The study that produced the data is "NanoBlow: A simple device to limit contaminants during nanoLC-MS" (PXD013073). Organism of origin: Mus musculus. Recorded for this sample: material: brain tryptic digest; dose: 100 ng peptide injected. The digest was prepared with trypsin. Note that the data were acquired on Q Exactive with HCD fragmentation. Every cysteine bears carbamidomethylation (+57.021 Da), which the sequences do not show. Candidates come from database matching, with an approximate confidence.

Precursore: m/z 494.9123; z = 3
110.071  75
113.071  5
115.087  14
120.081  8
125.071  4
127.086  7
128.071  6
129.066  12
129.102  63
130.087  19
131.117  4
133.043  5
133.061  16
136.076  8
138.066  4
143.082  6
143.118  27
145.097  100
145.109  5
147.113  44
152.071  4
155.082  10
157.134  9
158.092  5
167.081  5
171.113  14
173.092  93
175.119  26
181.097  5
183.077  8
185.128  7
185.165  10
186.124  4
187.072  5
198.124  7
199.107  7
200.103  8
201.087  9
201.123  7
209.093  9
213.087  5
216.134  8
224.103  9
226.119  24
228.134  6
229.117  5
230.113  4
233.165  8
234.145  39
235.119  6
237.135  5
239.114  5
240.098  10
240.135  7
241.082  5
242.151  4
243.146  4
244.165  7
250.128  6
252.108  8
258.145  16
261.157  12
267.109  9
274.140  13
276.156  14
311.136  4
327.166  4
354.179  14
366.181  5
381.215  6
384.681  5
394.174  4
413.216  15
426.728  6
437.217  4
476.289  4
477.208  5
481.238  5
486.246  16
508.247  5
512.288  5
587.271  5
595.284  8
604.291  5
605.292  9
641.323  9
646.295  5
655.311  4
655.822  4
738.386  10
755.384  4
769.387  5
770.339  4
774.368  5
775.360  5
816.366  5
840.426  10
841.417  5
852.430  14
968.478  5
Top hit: TATP[+15.9949]QQAQEVHEK
Estimated confidence: leaning, 75%
Precursor neutral mass: 1481.715 Da
Fragment annotation: 147.113 y1, 276.156 y2, 413.216 y3, 512.288 y4, 641.323 y5, 769.387 y6, 840.426 y7, 968.478 y8, 605.292 y10++, 655.822 y11++, 173.092 b2, 274.140 b3, 604.291 b11++, 129.102 y1-H2O, 130.087 y1-NH3, 258.145 y2-H2O, 155.082 b2-H2O, 595.284 b11-H2O++, 145.097 a2, 366.181 internal EVH, 110.071 immonium H